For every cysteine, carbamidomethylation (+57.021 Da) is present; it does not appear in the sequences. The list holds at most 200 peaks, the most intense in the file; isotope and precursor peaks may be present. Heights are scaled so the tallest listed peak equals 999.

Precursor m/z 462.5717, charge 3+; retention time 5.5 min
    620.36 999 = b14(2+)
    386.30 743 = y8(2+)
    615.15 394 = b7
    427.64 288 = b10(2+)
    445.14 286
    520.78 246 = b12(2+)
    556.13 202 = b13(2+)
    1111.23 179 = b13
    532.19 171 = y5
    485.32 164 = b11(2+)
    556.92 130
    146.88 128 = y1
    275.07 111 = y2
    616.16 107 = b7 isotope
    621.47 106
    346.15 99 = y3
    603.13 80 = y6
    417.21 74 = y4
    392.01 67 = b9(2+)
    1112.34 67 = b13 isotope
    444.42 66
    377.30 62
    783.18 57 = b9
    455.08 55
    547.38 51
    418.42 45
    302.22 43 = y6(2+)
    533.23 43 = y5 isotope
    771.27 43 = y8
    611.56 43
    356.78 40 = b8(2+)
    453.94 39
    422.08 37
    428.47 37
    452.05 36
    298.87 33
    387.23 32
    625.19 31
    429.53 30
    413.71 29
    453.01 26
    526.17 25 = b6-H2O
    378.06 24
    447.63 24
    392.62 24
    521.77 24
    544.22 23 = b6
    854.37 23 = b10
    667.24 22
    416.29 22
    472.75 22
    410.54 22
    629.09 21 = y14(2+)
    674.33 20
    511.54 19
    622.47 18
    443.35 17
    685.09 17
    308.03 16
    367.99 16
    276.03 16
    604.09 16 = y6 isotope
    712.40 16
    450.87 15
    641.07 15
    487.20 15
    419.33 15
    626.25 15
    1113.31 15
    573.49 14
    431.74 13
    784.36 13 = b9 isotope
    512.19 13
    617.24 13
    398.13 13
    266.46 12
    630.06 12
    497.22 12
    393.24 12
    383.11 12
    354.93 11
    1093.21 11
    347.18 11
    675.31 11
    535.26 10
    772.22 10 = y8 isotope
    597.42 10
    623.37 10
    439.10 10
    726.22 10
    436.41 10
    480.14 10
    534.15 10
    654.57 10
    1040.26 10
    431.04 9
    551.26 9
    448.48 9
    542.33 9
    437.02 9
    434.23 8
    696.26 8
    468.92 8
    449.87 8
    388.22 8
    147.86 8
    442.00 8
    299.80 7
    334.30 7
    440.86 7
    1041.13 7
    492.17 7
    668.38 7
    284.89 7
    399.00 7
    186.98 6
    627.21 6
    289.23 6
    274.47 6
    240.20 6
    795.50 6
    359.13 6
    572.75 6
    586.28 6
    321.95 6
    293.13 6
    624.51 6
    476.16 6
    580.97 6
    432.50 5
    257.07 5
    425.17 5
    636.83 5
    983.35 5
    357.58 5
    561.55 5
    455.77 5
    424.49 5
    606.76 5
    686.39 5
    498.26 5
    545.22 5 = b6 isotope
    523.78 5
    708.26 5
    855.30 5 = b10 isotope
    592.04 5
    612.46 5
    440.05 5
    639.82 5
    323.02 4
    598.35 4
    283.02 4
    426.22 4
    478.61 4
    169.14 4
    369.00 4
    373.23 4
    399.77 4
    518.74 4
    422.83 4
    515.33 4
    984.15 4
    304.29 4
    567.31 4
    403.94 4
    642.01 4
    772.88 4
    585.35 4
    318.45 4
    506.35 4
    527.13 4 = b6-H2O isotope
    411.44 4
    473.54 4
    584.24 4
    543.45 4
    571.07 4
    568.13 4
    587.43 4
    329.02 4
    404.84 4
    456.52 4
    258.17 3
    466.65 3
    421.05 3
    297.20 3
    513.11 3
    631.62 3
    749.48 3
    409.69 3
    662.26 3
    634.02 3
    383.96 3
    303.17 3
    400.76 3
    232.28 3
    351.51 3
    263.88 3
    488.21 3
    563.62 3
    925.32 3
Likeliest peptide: KAADASAPAADAAKQ
Probability: 0.99
Alternative assignments: none close
Chemical formula: C57H96N18O22
Calculated monoisotopic mass: 1384.6947 Da
Precursor error: -1.0 ppm
Share of listed intensity explained: 65%
Bonds covered: 10 of 14
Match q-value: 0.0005
Protein: Uncharacterized protein (C0Q88_17660, A0A1C0XE28)
Precursor neutral mass: 1384.693 Da

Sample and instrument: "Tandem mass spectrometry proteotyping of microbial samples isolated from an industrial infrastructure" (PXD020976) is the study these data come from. Microbial isolates from water of two industrial radionuclide storage pools were cultured and identified by tandem mass spectrometry proteotyping (phylopeptidomics). Each isolate proteome was analysed to determine its taxonomy, with no experimental comparison between conditions. Protease for the digest: trypsin. The spectra were recorded on LTQ Orbitrap. Fragment m/z values are accurate only to about 0.5.